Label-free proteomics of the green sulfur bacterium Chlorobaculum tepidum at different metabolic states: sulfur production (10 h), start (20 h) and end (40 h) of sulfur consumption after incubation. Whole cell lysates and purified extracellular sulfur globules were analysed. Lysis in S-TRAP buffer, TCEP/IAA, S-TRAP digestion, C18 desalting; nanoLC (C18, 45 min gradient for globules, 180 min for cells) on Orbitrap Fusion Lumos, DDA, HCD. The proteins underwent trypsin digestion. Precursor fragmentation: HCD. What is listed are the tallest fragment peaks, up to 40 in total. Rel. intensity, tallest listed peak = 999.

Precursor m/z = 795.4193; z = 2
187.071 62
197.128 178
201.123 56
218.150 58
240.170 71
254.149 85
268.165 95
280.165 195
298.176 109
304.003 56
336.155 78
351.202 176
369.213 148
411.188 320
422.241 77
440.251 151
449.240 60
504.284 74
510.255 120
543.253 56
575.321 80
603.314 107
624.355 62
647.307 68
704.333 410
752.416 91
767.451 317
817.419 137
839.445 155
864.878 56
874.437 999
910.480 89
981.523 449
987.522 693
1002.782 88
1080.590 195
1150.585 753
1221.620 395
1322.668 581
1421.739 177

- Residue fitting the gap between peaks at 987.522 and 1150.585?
  The observed gap, 163.063, agrees with the residue mass of tyrosine (Y), 163.063.

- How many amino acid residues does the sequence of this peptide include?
  It has 16 residues.

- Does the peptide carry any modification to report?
  None.

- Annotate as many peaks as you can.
  647.307  y6
704.333  y7
817.419  y8
874.437  y9
987.522  y10
1150.585  y11
1221.620  y12
1322.668  y13
1421.739  y14
268.165  b3
369.213  b4
440.251  b5
603.314  b6
543.253  y5-NH3
351.202  b4-H2O
422.241  b5-H2O
240.170  a3
575.321  a6
197.128  int(PV)
201.123  int(VT)
280.165  int(PVT-H2O)
298.176  int(PVT)
336.155  int(TAY)
449.240  int(TAYI)

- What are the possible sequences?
  APVTAYIGIGSNVGDR
Match confidence: 99%

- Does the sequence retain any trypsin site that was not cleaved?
  The peptide contains none.